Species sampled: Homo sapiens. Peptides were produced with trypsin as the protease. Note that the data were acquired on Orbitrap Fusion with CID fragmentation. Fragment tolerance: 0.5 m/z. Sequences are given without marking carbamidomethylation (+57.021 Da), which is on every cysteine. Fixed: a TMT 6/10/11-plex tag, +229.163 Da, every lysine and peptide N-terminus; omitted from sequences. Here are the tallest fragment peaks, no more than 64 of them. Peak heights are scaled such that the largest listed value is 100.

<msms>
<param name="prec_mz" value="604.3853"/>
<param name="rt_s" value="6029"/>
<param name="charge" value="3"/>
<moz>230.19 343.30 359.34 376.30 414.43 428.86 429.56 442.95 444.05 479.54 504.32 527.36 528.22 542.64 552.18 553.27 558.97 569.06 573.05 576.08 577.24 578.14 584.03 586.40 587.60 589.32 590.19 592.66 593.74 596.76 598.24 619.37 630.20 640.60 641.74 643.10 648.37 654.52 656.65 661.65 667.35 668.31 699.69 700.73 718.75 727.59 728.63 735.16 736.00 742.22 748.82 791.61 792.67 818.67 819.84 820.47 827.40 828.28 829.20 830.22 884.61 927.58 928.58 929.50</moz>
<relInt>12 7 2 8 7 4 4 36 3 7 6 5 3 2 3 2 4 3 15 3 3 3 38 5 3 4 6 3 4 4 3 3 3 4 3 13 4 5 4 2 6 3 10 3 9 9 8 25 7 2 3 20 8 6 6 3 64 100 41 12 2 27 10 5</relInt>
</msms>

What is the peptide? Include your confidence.
1. LAIKPYYQK 99%

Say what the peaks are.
{"b1": 343.30, "y1": 376.30, "b2": 414.43, "b4++": 442.95, "y2": 504.32, "b3": 527.36, "b6++": 573.05, "y6++": 643.10, "b7++": 654.52, "y3": 667.35, "y7++": 699.69, "b8++": 718.75, "y8++": 735.16, "b4": 884.61, "y5": 927.58, "y5 13C": 928.58}

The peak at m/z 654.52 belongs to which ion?
The annotation at m/z 654.52 is b7++, which stands for the first 7 residues (LAIKPYY), charge 2+.

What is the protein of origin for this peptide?
Splicing factor, arginine/serine-rich 19 (SCAF1, Q9H7N4), residues 1223 to 1231.

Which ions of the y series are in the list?
y1, y2, y3, y5, y6, y7 and y8.